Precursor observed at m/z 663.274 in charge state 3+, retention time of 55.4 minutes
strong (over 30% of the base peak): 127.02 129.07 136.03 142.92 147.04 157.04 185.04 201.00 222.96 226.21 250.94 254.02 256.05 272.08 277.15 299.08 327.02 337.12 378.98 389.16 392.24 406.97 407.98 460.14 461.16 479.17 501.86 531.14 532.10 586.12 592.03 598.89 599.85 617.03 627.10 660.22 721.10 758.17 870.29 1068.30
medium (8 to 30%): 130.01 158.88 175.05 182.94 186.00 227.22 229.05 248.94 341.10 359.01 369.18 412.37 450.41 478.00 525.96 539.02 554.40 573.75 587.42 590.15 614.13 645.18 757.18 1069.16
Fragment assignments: 175.05 is y1+ +R, 337.12 is b2+ +[Acetyl]-M[Oxidation]M[Oxidation], 478.00 is b8++, 157.04 is y1-H2O+, 721.10 is b13++ or y6+
Candidates:
  [Acetyl]-M[Oxidation]M[Oxidation]TDTQDGPSESSQIMR (prob. 0.45)
  [Acetyl]-MM[Oxidation]TDTQDGPSESSQIM[Oxidation]R (prob. 0.10)
  [Acetyl]-M[Oxidation]MTDTQDGPSESSQIM[Oxidation]R (prob. 0.05)
Too few site-determining ions to place the modification firmly.

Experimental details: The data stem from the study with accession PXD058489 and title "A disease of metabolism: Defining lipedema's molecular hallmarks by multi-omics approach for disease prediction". Source organism: Homo sapiens. Recorded for this sample: run type: fraction series; material: subcutaneous adipose tissue; fraction: gel slice 1. Proteolysis was carried out with trypsin. Spectra from Orbitrap Fusion Lumos. Low-resolution MS/MS; allow 0.5 m/z on fragment masses.